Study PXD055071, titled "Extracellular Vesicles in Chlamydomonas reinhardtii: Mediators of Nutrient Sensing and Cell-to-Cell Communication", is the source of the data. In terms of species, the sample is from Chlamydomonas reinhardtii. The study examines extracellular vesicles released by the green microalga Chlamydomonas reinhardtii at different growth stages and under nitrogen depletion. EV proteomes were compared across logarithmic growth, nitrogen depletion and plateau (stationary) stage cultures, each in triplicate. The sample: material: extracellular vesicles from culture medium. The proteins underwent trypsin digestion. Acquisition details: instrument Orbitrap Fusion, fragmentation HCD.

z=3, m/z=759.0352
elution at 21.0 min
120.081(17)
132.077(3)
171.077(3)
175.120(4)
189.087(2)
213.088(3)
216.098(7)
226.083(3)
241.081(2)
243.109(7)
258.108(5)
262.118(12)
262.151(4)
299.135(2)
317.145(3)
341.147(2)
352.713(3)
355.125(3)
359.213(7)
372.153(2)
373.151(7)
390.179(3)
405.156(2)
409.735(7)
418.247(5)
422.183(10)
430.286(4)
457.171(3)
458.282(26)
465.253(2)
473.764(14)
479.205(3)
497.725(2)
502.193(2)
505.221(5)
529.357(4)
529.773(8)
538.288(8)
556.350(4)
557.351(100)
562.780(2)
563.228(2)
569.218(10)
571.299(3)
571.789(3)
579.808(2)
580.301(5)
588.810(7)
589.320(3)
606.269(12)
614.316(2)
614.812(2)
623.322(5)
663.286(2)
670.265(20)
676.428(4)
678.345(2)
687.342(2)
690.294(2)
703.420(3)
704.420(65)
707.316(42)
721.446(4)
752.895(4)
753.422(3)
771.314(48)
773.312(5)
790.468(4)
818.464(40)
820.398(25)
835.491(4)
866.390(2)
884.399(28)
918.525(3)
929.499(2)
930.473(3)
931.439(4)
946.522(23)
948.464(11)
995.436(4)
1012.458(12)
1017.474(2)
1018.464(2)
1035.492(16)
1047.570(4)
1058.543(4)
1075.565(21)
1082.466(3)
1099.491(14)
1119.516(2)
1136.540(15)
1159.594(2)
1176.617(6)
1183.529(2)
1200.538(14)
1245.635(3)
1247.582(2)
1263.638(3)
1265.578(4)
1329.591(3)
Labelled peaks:
175.120 → y1
262.151 → y2
422.183 → y3
569.218 → y4
670.265 → y5
771.314 → y6
884.399 → y7
1012.458 → y8
1099.491 → y9
1200.538 → y10
1329.591 → y11
359.213 → b1
458.282 → b2
557.351 → b3
704.420 → b4
818.464 → b5
946.522 → b6
1075.565 → b7
1176.617 → b8
1263.638 → b9
405.156 → y3-NH3
505.221 → y4-CH4SO
606.269 → y5-CH4SO
707.316 → y6-CH4SO
820.398 → y7-CH4SO
866.390 → y7-H2O
948.464 → y8-CH4SO
995.436 → y8-NH3
497.725 → y8-H2O²⁺
1035.492 → y9-CH4SO
1082.466 → y9-NH3
1136.540 → y10-CH4SO
1265.578 → y11-CH4SO
929.499 → b6-NH3
1058.543 → b7-NH3
1159.594 → b8-NH3
1245.635 → b9-H2O
430.286 → a2
529.357 → a3
676.428 → a4
790.468 → a5
918.525 → a6
1047.570 → a7
171.077 → int TS-H2O
189.087 → int TS
216.098 → int SQ
243.109 → int NQ
258.108 → int QE
262.118 → int FN
299.135 → int TSQ-H2O
317.145 → int TSQ
372.153 → int NQE
390.179 → int FNQ
120.081 → F immonium
Matches: {"[TMT6plex]-EVVFNQETSQLTTM[Oxidation]C[Carbamidomethyl]SR": "99%"}
Modifications: a TMT 6/10/11-plex tag on the N-terminus, oxidation on M14 and carbamidomethylation on C15 | Molecular formula: C91[13C]4H156N25[15N]O34S2 | Backbone bonds with an ion: 16 of 16 | Protein: Ion transport domain-containing protein (CHLRE_10g434600v5, A0A2K3DA34) | Protein's organism: Chlamydomonas reinhardtii | Observed mass: 2274.084 Da